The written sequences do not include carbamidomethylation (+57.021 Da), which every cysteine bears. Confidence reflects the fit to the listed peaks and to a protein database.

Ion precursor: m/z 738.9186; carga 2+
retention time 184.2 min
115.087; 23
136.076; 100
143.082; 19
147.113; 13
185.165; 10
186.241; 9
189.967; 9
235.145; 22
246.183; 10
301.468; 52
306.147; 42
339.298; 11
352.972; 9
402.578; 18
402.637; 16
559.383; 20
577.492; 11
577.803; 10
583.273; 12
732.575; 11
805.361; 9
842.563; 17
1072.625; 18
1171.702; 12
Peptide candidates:
  (carb)-VYVDDGLISLLVK, probability 85%
Modifications: carbamylation on the N-terminus
Theoretical neutral mass: 1475.8235 Da
Precursor mass error: -0.6 ppm
Bonds covered: 8 of 12
Protein match: Pyruvate kinase (PKM, A0A0B8S031)
Protein's organism: Sus scrofa
Observed mass: 1475.823 Da
Ions assigned:
a(1)+: 115.087
Y immonium: 136.076
b(1)+: 143.082
y(1)+: 147.113
y(2)+: 246.183
b(2)+: 306.147
y(5)+: 559.383
b(7)+: 805.361
y(8)+: 842.563
y(10)+: 1072.625
y(11)+: 1171.702

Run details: Species sampled: Sus scrofa domesticus. Protein digestion was performed with trypsin. MS instrument: Q Exactive HF | fragmentation: HCD.